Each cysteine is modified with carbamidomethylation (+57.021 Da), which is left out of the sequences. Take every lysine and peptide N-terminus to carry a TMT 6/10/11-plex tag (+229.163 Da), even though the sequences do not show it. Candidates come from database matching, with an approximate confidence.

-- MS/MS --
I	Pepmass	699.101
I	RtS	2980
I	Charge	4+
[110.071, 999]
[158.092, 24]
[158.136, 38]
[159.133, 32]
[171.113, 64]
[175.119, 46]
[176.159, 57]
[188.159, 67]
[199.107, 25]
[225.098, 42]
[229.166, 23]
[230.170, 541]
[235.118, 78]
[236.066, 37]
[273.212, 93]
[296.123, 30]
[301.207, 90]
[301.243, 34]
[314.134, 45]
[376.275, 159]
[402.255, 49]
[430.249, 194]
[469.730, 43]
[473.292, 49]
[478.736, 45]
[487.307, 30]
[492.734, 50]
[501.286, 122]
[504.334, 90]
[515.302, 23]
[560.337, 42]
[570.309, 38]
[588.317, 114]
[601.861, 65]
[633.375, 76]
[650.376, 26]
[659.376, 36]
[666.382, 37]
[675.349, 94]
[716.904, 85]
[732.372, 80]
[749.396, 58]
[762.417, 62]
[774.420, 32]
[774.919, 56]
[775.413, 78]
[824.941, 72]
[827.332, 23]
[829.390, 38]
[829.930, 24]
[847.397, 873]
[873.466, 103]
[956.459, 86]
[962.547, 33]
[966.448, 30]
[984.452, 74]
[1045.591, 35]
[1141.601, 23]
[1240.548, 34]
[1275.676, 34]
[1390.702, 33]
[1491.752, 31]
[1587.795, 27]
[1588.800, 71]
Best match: AEASSGDHPTDTEM(ox)KEEQK
Conf.: very strong
Modified residues: oxidation on M14
Molecular formula: C107[13C]12H192N27[15N]3O44S
Intensity explained: 74%
Bond coverage: 13 of 18
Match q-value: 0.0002
Protein's organism: Homo sapiens
Peak identities: 110.071 is Imm-H, 171.113 is internal PT-CO, 199.107 is internal PT, 230.170 is cleaved tag, 235.118 is internal HP, 273.212 is a1, 296.123 is internal PTD-H2O, 301.207 is b1, 314.134 is internal PTD, 376.275 is y1, 402.255 is a2, 430.249 is b2, 473.292 is a3, 487.307 is y2-NH3, 492.734 is b8^2, 501.286 is b3, 504.334 is y2, 560.337 is y5^2, 570.309 is b4-H2O, 588.317 is b4, 633.375 is y3, 675.349 is b5, 732.372 is b6, 762.417 is y4, 829.390 is b7-H2O, 847.397 is b7, 956.459 is a8, 966.448 is b8-H2O, 984.452 is b8

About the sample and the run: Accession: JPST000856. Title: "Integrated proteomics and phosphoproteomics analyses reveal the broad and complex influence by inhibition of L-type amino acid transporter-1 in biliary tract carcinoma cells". Source species: Homo sapiens. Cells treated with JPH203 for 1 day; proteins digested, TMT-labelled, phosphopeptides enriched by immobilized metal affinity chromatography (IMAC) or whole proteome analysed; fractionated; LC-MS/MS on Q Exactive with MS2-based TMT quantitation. Conditions of this sample: strain: KKU-100; material: biliary tract cancer cells; extract: whole proteome. The protease used was trypsin. The mass spectrometer was Q Exactive.